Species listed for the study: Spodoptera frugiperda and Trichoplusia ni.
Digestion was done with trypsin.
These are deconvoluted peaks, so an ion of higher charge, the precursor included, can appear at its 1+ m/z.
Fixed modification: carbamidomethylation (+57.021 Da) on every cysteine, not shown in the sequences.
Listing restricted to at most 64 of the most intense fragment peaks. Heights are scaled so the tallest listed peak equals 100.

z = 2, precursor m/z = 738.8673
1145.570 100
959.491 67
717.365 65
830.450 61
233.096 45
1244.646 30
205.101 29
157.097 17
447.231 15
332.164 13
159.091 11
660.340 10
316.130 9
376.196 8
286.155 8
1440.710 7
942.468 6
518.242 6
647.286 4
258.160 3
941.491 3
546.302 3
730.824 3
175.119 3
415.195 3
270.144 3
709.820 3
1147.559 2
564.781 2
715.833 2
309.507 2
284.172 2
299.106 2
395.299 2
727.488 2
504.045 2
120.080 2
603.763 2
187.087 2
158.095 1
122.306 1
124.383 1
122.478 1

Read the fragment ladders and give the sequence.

Precursor record: m/z 738.8673 | charge 2+ | neutral mass 1475.720 Da.

Reading the y ions from the C-terminus, with water plus a proton (19.018) as the start:
y1 175.119: +156.101 = R
y 376.196: +201.077 = tentatively N + S, order unknown
y 447.231: +71.035 = A
y 546.302: +99.071 = V
y 660.340: +114.038 = N
y 717.365: +57.025 = G
y 830.450: +113.085 = L/I
y 959.491: +129.041 = E
y 1145.570: +186.079 = W
y 1244.646: +99.076 = V
From: last y ion; to: whole peptide (MH+); difference: 232.08 = tentatively M + T, order unknown

The b-ion series, read from the N-terminus, with a start of 1.007 (one proton):
b2 233.096: +232.089 = tentatively M + T, order unknown
b3 332.164: +99.068 = V
b4 518.242: +186.078 = W
b5 647.286: +129.044 = E

So far the sequence reads [gap 232.089]VWELGNVA[gap 201.077]R, with masses in place of the unread parts. Read L as L or I.

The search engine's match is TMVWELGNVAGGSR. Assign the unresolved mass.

232.089 Da is TM, whose residues add up to 232.088.
201.077 Da is GGS, whose residues add up to 201.075.
Peptide mass: 1475.719 Da (calculated).

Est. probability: 0.99
Peak labels:
175.119	y(1)
376.196	y(4)
447.231	y(5)
546.302	y(6)
660.340	y(7)
717.365	y(8)
830.450	y(9)
959.491	y(10)
1145.570	y(11)
1244.646	y(12)
233.096	b(2)
332.164	b(3)
518.242	b(4)
647.286	b(5)
158.095	y(1)-NH3
941.491	y(10)-H2O
942.468	y(10)-NH3
564.781	y(11)-NH3^2+
205.101	a(2)
258.160	internal VW-CO
286.155	internal VW
316.130	internal WE
415.195	internal VWE
159.091	Imm-W